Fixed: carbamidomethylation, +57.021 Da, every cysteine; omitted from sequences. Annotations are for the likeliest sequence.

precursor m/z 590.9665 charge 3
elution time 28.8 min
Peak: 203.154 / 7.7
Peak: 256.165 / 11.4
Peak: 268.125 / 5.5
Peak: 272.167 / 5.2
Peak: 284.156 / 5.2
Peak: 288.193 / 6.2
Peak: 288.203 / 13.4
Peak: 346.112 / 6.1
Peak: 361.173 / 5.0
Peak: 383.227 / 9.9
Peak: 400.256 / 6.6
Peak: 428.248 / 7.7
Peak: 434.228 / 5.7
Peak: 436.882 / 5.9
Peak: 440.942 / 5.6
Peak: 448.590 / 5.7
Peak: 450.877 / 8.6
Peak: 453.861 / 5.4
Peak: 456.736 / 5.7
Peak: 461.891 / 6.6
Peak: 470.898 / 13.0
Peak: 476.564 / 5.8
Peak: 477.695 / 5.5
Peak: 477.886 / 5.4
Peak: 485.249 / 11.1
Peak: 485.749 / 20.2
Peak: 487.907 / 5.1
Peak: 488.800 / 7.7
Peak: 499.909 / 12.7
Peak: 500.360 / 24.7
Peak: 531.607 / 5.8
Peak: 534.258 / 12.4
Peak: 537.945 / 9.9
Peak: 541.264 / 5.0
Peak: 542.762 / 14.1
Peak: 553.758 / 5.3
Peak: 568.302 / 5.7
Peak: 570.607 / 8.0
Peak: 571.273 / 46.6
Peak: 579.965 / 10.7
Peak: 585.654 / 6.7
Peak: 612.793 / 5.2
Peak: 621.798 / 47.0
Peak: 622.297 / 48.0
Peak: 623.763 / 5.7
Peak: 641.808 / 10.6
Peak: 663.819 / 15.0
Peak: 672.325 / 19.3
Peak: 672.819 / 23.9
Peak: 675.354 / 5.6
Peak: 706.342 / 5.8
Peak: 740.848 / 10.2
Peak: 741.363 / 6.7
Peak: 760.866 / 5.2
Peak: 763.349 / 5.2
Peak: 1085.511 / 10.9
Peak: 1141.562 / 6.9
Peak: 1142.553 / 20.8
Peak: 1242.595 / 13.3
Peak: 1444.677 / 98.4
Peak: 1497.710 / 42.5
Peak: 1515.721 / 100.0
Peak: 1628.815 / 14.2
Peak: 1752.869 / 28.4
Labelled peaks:
ion	m/z
y14	1515.721
y13	1444.677
y11(2+) isotope	622.297
y11(2+)	621.798
y10(2+)	571.273
y14-H2O	1497.710
y4	500.360
y12(2+)	672.325
y12-NH3(2+)	663.819
y15	1628.815
y9(2+)	542.762
y2	288.203
y11	1242.595
y9-NH3(2+)	534.258
b3	256.165
y8(2+)	485.249
b5	428.248
y10	1141.562
a5	400.256
y7(2+)	456.736
y11-H2O(2+)	612.793
int. TTTG	361.173
Rank 1: AAIATTTGN[Deamidated]GDCHLVLR
ID confidence: 95%
Error: +2.6 ppm
Matched intensity: 61%
Cleavages seen: 11 of 16
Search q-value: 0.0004
Protein: Phospho-2-dehydro-3-deoxyheptonate aldolase (CCNA_01463, A0A0H3C6M7)
Protein positions: 229-245
Organism: Caulobacter vibrioides

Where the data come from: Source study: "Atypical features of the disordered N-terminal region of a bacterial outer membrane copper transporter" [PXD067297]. The sample is from Caulobacter vibrioides NA1000. Experimental condition: strain: NA1000; medium: PYE. The sample was digested using trypsin. Which instrument? timsTOF Pro.